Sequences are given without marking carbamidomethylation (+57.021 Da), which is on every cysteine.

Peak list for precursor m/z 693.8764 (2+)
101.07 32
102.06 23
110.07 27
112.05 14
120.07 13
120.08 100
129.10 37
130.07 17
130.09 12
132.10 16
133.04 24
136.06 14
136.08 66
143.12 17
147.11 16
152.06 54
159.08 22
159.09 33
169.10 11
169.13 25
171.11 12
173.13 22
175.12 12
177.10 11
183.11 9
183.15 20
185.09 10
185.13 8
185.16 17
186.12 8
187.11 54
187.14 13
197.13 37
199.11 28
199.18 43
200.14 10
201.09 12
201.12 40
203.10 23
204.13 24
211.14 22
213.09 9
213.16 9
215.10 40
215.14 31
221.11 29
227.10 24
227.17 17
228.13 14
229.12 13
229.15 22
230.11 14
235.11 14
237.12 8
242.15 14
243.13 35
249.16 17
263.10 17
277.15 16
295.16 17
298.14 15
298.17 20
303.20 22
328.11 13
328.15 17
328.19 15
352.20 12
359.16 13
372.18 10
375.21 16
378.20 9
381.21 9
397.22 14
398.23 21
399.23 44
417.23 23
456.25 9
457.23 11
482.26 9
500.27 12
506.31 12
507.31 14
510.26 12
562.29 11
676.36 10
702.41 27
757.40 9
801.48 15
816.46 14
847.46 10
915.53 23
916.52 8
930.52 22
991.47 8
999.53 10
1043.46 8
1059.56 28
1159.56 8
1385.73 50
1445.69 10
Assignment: DVIEEVTQAVVGK
P(correct): 0.90
Not ruled out: -
Mods: none
Chemical formula: C60H103N15O22
Theoretical neutral mass: 1385.7402 Da
Explained intensity: 19%
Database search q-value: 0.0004
Protein: Golgb1 protein (Golgb1, B2RWW2)
Neutral mass: 1385.738 Da
Fragment ions:
y1: 147.11
y2: 204.13
y3: 303.20
y7: 702.41
y8: 801.48
y9: 930.52
y10: 1059.56
b2: 215.10
b3: 328.19
b4: 457.23
y1-H2O: 129.10
y1-NH3: 130.09
y2-H2O: 186.12
a2: 187.11
imm. Q: 101.07
imm. E: 102.06

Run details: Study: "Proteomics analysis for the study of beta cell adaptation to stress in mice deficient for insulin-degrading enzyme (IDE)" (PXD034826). The sample originates from Mus musculus. Sample details: strain: NOD; material: pancreatic islets. The digest was prepared with trypsin. Instrument = timsTOF. Where isotope peaks gave a fragment's charge, it was converted to its singly charged m/z.